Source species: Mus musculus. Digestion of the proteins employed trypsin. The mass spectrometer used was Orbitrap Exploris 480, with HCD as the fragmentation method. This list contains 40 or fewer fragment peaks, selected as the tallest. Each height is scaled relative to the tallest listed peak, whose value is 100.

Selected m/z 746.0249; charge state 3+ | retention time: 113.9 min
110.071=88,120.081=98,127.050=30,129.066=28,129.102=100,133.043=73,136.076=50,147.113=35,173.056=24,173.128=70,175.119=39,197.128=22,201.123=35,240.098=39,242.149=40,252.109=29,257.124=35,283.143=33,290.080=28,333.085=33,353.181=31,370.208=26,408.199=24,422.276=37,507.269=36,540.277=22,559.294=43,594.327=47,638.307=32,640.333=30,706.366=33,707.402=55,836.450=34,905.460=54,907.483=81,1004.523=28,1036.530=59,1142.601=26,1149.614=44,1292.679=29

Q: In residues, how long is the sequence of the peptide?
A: 19 residues.

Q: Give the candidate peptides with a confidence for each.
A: GDC(cam)EQQIQQLEAELGDFKK
Chance of being right: 99%
Also possible: none

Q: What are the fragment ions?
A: 147.11 = y1+, 422.28 = y3+, 594.33 = y5+, 707.40 = y6+, 836.45 = y7+, 907.48 = y8+, 1036.53 = y9+, 1149.61 = y10+, 173.06 = b2+, 333.09 = b3+, 129.10 = y1-H2O+, 370.21 = internal QQI, 120.08 = F immonium, 133.04 = C(cam) immonium

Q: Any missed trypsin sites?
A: The enzyme failed to cut after K18, giving a count of 1.

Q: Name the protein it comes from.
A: Nesprin-3 (Syne3, Q4FZC9), residues 331 to 349.

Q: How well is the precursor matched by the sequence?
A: Calculated m/z: 746.0232; error: +2.3 ppm.

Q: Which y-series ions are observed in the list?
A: y1, y3, y5, y6, y7, y8, y9 and y10.